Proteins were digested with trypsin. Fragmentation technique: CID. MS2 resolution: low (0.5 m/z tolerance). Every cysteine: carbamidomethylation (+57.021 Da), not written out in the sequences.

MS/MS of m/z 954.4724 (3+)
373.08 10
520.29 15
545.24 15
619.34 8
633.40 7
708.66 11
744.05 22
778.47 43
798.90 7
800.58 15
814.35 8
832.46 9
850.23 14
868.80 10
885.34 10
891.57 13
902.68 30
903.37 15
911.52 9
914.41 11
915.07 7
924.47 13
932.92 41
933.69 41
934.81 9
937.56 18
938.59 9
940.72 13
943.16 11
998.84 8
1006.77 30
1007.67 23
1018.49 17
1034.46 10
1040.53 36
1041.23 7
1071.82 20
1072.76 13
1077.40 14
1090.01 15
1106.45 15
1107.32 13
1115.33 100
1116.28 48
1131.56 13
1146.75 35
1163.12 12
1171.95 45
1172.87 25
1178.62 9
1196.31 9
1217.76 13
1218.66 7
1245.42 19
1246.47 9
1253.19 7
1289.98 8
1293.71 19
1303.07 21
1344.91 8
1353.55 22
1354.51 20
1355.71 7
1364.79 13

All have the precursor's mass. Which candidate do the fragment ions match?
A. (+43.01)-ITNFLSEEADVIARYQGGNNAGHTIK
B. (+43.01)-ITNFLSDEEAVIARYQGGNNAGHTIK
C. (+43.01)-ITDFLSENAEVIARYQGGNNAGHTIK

The answer is C. Matched b and y ions: 14 for A, 13 for B and 18 for C.

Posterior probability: 0.85
Fragment matches: 1115.33 is y21^2+, 1171.95 is y22^2+, 902.68 is y25^3+, 1353.55 is y25^2+, 744.05 is y14^2+ or y21^3+, 1303.07 is y24^2+, 1071.82 is y20^2+, 1245.42 is y23^2+ or b11-17, 800.58 is y15^2+, 520.29 is b4, 850.23 is y16^2+, 708.66 is y13^2+, 914.41 is y17^2+, 373.08 is b3, 1034.46 is b9, 911.52 is y9, 633.40 is b5